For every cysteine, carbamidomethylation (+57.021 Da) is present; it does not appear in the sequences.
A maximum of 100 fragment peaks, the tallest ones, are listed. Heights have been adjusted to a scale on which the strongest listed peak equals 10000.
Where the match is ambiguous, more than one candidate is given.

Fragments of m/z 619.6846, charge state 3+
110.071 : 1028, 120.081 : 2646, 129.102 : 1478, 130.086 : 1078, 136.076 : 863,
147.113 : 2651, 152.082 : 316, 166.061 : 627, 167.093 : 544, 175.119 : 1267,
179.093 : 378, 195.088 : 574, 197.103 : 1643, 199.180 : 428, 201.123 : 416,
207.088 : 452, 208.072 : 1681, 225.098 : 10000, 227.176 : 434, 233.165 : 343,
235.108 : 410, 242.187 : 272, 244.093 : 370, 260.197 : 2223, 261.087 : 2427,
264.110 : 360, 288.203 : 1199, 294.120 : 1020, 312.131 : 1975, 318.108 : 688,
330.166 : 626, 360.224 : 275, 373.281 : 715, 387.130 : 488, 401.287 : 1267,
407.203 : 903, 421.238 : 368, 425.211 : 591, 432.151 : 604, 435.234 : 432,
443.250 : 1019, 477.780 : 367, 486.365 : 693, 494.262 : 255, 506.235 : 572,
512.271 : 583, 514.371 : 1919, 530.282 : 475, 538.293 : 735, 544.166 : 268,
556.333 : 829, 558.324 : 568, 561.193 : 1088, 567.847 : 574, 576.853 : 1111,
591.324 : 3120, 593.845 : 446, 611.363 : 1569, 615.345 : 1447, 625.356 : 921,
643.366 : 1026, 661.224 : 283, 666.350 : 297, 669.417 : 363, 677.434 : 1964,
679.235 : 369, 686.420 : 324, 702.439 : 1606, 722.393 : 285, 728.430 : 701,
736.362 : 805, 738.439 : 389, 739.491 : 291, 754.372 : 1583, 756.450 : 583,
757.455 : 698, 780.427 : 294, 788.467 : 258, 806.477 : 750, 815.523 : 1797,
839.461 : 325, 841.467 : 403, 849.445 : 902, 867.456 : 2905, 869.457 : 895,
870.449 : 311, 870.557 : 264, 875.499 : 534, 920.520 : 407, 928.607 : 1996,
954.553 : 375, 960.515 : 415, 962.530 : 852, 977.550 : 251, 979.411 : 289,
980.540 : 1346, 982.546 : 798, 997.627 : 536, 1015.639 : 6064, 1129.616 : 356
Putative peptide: PNRPLGSFLFLGPTGVGK
Chance of being right: 90%
Modifications: none
Elemental formula: C87H137N23O22
Monoisotopic mass: 1856.0309 Da
Share of listed intensity explained: 15%
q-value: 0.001
Source protein: Chaperone protein ClpB (clpB, A0A857DIZ3)
Neutral mass: 1856.032 Da
Peptide ends: one end was not made by the enzyme
Order not fixed by the main ion series: P1-S7, P13-T14, G15-G17
Identified fragments:
147.113 y1
360.224 y4
558.324 y6
615.345 y7
728.430 y8
875.499 y9
722.393 b7
869.457 b8
435.234 b8²⁺
982.546 b9
1129.616 b10
129.102 y1-H2O
130.086 y1-NH3
841.467 a8
954.553 a9
120.081 Imm-F

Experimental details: The protein sample was treated with trypsin for digestion. Instrument = Orbitrap Exploris 480; fragmentation = HCD.